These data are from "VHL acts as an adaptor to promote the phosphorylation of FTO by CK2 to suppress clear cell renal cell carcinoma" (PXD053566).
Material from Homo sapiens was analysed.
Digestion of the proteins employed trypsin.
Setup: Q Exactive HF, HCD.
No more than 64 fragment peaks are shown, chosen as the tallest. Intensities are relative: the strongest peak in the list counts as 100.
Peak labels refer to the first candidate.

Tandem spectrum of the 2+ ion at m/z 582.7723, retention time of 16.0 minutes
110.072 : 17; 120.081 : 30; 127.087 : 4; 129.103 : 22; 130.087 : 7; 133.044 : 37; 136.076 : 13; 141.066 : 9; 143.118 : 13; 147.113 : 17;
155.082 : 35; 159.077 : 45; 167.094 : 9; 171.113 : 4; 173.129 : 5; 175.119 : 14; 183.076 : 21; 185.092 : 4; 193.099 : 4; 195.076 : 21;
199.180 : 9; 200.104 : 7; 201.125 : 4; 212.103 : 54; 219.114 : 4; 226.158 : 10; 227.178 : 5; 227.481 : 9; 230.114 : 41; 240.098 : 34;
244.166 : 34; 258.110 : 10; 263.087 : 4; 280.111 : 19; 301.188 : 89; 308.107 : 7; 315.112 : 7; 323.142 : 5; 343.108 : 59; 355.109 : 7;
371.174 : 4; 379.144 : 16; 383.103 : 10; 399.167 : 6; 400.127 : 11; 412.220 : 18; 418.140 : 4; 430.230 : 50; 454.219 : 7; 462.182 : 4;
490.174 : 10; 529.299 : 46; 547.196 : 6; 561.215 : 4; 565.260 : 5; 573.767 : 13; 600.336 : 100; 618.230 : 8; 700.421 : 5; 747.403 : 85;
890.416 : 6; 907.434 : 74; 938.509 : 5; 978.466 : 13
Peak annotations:
- 147.11: y1
- 244.17: y2
- 301.19: y3
- 430.23: y4
- 529.30: y5
- 600.34: y6
- 747.40: y7
- 907.43: y8
- 454.22: y8 2+
- 978.47: y9
- 258.11: b2
- 418.14: b3
- 129.10: y1-H2O
- 130.09: y1-NH3
- 226.16: y2-H2O
- 412.22: y4-H2O
- 890.42: y8-NH3
- 240.10: b2-H2O
- 400.13: b3-H2O
- 547.20: b4-H2O
- 618.23: b5-H2O
- 159.08: a1
- 230.11: a2
- 573.77: parent-H2O 2+
- 127.09: int GP-CO
- 143.12: int AV-CO
- 155.08: int GP
- 171.11: int AV
- 219.11: int FA
- 280.11: int C[+57.0215]F-CO
- 308.11: int C[+57.0215]F
- 379.14: int AC[+57.0215]F
- 120.08: immonium F
- 133.04: immonium C(cam)
Peptide candidates: {"E[+57.0215]AC[+57.0215]FAVEGPK": "moderate, 70%", "[+57.0215]-EAC[+57.0215]FAVEGPK": "very weak, 20%"}
From protein: Albumin (ALB, P02769) | Protein positions: 588-597